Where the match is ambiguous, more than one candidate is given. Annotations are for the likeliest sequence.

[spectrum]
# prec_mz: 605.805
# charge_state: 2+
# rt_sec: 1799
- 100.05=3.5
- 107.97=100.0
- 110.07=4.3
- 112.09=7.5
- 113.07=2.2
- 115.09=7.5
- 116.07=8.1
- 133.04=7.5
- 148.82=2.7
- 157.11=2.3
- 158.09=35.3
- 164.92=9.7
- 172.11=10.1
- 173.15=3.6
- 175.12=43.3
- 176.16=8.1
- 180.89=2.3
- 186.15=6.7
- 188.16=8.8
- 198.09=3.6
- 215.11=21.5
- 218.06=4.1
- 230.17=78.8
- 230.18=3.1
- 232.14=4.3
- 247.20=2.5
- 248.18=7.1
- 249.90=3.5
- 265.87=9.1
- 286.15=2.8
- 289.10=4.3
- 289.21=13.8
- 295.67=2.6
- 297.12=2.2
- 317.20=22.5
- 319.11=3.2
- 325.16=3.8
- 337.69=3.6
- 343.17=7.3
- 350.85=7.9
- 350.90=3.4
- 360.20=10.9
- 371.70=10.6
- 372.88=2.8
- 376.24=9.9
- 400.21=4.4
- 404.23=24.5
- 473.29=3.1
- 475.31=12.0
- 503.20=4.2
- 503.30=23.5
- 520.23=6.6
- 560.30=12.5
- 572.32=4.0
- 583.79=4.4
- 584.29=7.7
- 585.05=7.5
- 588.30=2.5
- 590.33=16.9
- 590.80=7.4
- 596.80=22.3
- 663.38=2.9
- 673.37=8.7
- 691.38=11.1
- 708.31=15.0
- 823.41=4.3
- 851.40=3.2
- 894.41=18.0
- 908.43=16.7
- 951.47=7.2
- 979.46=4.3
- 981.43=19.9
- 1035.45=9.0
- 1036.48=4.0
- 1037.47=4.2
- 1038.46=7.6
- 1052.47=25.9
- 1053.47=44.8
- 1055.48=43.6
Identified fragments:
imm R-NH3 112.09
imm C(cam) 133.04
y1-H2O 157.11
y1-NH3 158.09
y1 175.12
y2-NH3 215.11
intact tag 230.17
y2 232.14
y3-NH3 286.15
int C(+57.02)GA 289.10
a1 289.21
b1 317.20
int TC(+57.02)G 319.11
y4-NH3 343.17
y4 360.20
a2 376.24
b2 404.23
a3 475.31
y5-NH3 503.20
b3 503.30
y5 520.23
b4-H2O 572.32
b4 590.33
precursor-H2O++ 596.80
a5 663.38
b5-H2O 673.37
b5 691.38
y7 708.31
a6 823.41
b6 851.40
y9 894.41
b7 908.43
a8 951.47
b8 979.46
Possible identities:
1. (+229.16)-SSVSTC(+57.02)GAGR, 99%
PTMs: a TMT 6/10/11-plex tag on the N-terminus and carbamidomethylation on C6
Elemental formula: C44[13C]4H84N15[15N]O18S
Calculated monoisotopic mass: 1209.5975 Da
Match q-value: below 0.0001
Protein match: Kinetochore protein NDC80 homolog (Ndc80, Q9D0F1)
Position in protein: 4-13
Species: Mus musculus
Neutral mass: 1209.595 Da

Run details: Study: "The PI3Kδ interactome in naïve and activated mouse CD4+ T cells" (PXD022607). The sample comes from Mus musculus. Sample details: material: CD4+ T cell blasts; extract: streptavidin affinity purification; mixed: p110δ-AviTag vs control pull-down, unstimulated vs TCR-stimulated. The proteins had been digested by trypsin. Which instrument and fragmentation? Q Exactive Plus and HCD.